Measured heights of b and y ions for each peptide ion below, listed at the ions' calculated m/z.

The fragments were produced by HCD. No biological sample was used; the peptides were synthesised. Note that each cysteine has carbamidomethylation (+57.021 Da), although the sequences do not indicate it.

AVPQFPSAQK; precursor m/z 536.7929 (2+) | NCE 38
147.113 14 y1+
171.113 9 b2+
265.650 4 y5++
275.171 10 y2+
346.208 13 y3+
433.241 14 y4+
451.740 14 y8++
501.274 1 y9++
530.293 100 y5+
677.362 69 y6+
805.420 13 y7+
902.473 15 y8+

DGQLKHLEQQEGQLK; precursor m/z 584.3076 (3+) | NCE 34
147.113 100 y1+
173.056 42 b2+
260.197 55 y2+
301.114 66 b3+
340.180 21 b6++
351.693 3 y6++
388.255 5 y3+
396.722 16 b7++
414.198 17 b4+
415.722 5 y7++
445.277 66 y4+
461.243 29 b8++
480.243 2 y8++
525.272 21 b9++
536.785 3 y9++
542.293 12 b5+
574.320 62 y5+
589.302 12 b10++
605.315 59 y10++
653.823 9 b11++
669.362 30 y11++
679.352 20 b6+
682.334 18 b12++
702.378 33 y6+
725.904 33 y12++
746.363 10 b13++
789.934 3 y13++
792.436 15 b7+
802.905 3 b14++
818.444 4 y14++
830.437 23 y7+
921.479 17 b8+
959.479 27 y8+
1049.537 4 b9+
1072.563 14 y9+
1209.622 6 y10+

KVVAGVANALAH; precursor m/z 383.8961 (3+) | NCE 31
156.077 100 y1+
170.603 1 y3++
206.121 1 y4++
227.114 70 y2+
228.171 2 b2+
263.143 2 y5++
298.661 1 y6++
327.239 6 b3+
340.198 23 y3+
411.235 26 y4+
455.298 71 b5+
461.759 1 y10++
525.278 24 y5+
554.366 52 b6+
596.315 13 y6+
625.403 8 b7+
739.446 3 b8+

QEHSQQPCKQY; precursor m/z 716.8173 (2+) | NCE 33
310.140 17 y2+
395.167 25 b3+
438.235 39 y3+
482.199 21 b4+
562.251 31 b9++
610.258 47 b5+
626.280 31 b10++
695.318 100 y5+
738.317 95 b6+
1038.467 27 y8+

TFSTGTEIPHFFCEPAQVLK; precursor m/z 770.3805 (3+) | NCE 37
147.113 100 y1+
244.166 40 y4++
249.123 79 b2+
260.197 79 y2+
655.414 76 y6+
688.345 45 y11++
736.871 42 y12++
784.456 26 y7+
944.487 37 y8+
1091.555 65 y9+
1238.624 58 y10+
1472.735 60 y12+

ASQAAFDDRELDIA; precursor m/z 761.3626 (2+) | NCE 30
159.076 15 b2+
203.139 17 y2+
287.135 58 b3+
358.172 75 b4+
429.209 20 b5+
660.297 13 b12++
716.394 21 y6+
716.839 10 b13++
831.421 34 y7+
946.448 51 y8+
962.433 58 b9+
1093.516 99 y9+
1164.553 100 y10+
1204.559 31 b11+
1235.590 80 y11+
1319.586 94 b12+

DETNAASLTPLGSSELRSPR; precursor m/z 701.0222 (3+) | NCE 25
245.077 21 b2+
272.172 1 y2+
346.124 9 b3+
460.167 4 b4+
466.251 1 y8++
494.762 1 y9++
531.205 20 b5+
551.304 1 y10++
599.831 24 y11++
602.242 6 b6+
650.354 35 y12++
706.896 29 y13++
750.412 88 y14++
785.931 100 y15++
802.358 1 b8+
821.450 39 y16++
878.471 30 y17++
903.405 1 b9+
928.995 19 y18++